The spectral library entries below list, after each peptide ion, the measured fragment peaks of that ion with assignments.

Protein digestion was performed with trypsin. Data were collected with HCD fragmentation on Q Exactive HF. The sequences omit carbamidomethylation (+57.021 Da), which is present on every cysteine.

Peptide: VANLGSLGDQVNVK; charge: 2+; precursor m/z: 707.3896
(101.0714,111) <imm(Q)>,(102.0555,55),(110.0717,113),(120.0810,88),(129.1025,188) <y1-H2O+>
(130.0864,114) <y1-NH3+>,(136.0757,70),(143.1179,274) <a2+>,(147.1128,204) <y1+>,(171.1128,465) <b2+>
(175.1193,67),(183.1131,103) <int SL-H2O>,(186.0874,148) <int AN>,(197.1287,44),(200.1392,393) <int NL-CO>
(201.1233,45) <int SL>,(214.1190,45) <int VN>,(214.1556,46),(228.1343,233) <int NL>,(240.1344,116)
(244.1662,44),(246.1809,102) <y2+>,(285.1555,1000) <b3+>,(288.2036,51),(299.1729,69) <int ANL>
(301.1144,71) <int GDQ>,(311.1705,44),(327.1667,48),(339.1668,104),(343.1985,85) <y3-NH3+>
(353.1845,65),(353.2148,67),(354.1775,49),(360.2239,296) <y3+>,(370.2456,137) <a4+>
(398.2431,66) <b4+>,(400.1807,54) <int GDQV>,(408.1862,74),(410.2387,46),(424.2194,46)
(459.2933,138) <y4+>,(507.2531,45),(514.2269,44),(525.2659,55) <b6-NH3+>,(566.2363,114)
(570.3276,80) <y5-NH3+>,(587.3496,201) <y5+>,(613.2832,63),(698.8777,56) <precursor-NH3++>,(702.3770,91) <y6+>
(741.3862,45) <y7-H2O+>,(759.3990,603) <y7+>,(861.4426,138),(870.4238,69),(872.4835,259) <y8+>
(959.5153,234) <y9+>,(974.5192,46),(998.5304,76) <y10-H2O+>,(999.5211,98),(1016.5372,835) <y10+>
(1045.5586,66),(1129.6171,125) <y11+>,(1173.6077,53),(1243.6406,52)
Chance of being right: 0.99